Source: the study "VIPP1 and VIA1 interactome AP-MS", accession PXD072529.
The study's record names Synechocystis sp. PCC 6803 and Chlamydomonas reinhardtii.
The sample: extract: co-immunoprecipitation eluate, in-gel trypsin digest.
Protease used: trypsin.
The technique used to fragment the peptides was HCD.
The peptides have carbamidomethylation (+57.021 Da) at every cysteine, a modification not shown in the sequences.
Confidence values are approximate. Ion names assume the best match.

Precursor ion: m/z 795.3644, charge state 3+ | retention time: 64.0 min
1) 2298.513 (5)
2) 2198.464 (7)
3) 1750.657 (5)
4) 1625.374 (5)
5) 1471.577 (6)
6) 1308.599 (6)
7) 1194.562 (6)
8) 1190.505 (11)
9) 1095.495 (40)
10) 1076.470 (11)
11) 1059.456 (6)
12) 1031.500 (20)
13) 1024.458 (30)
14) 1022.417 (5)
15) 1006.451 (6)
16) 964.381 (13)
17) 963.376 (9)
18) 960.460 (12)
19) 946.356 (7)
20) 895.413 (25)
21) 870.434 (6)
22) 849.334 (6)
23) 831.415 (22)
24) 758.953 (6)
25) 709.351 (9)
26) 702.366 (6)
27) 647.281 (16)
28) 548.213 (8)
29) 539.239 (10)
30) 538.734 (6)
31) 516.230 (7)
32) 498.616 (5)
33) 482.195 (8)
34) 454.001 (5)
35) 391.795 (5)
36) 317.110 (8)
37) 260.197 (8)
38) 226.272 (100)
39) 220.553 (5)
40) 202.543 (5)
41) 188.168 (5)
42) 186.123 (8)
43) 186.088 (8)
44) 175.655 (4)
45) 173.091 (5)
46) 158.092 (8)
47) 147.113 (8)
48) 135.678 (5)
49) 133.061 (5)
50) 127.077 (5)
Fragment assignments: [(147.113, "y1"), (158.092, "a2"), (186.088, "b2"), (260.197, "y2"), (317.110, "SDN internal"), (539.239, "y10-H2O²⁺"), (548.213, "b5"), (647.281, "b6"), (709.351, "y6"), (831.415, "y8-CH4SO"), (849.334, "b8"), (895.413, "y8"), (946.356, "b9-NH3"), (960.460, "y9-CH4SO"), (963.376, "b9"), (1006.451, "y9-H2O"), (1024.458, "y9"), (1031.500, "y10-CH4SO"), (1076.470, "b10"), (1095.495, "y10"), (1190.505, "b11"), (1194.562, "y11"), (1308.599, "y12")]
Plausible peptides:
- NASM[Oxidation]QVSDNLNVAEGENSTM[Oxidation]LK (99%)
PTMs: oxidation on M4 and oxidation on M20
Calculated monoisotopic mass: 2383.0632 Da
Bond coverage: 13 of 21
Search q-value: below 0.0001
Order not fixed by the main ion series: N1-A2, S3-Q5, S7-D8, G15-E16, N17-M20